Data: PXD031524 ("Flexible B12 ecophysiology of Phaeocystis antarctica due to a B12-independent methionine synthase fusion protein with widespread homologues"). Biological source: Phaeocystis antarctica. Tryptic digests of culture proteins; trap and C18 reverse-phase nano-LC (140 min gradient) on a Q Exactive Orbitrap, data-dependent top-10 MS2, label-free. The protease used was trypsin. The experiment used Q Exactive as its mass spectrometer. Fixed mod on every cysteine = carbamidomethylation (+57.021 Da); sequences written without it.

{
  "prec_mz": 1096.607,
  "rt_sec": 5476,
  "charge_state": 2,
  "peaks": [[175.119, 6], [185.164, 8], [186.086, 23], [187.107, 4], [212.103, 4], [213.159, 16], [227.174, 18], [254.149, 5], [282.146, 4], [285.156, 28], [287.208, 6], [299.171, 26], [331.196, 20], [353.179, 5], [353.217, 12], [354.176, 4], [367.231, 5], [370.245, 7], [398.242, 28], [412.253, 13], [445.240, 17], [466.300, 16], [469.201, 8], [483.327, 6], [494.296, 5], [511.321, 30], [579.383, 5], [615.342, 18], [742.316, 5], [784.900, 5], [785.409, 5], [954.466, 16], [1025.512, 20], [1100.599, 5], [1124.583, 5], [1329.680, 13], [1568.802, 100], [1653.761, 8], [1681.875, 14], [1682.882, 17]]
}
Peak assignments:
185.164,a2+
186.086,internal-GQ
212.103,internal-NP
213.159,b2+
227.174,internal-IL
285.156,internal-VGQ
299.171,internal-GQI
331.196,y3+
353.217,internal-LPAA
354.176,internal-PAAN
370.245,a4+
398.242,b4+
412.253,internal-GQIL
445.240,y4+
469.201,internal-PAAND
483.327,a5+
494.296,b5-NH3+
511.321,b5+
615.342,y6+
784.900,y15++
1100.599,y10+
1329.680,y12+
1568.802,y15+
1681.875,y16+
1682.882,y16+ 13C
Top hit: LVGQILPAANDLCIVAVNPSK, 90%
Mods: only the fixed ones
Molecular formula: C97H166N26O29S
Calculated mass: 2191.2035 Da
Bonds covered: 9 of 20
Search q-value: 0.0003